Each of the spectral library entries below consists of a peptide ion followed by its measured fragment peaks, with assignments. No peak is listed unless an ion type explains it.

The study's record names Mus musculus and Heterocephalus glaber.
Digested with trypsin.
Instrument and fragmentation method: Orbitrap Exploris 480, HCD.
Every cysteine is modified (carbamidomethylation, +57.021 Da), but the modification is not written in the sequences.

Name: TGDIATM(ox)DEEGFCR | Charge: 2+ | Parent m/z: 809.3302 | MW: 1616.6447
peak_mz  Int.  assignment
274.10  100.0  b3
458.23  11.3  b5
539.24  20.5  y4
668.28  18.9  y5
797.32  23.6  y6
912.36  37.4  y7
1059.38  16.9  y8
1096.44  38.0  y9-CH4SO
1160.43  32.2  y9
1231.46  45.8  y10
//
Estimated probability: 99%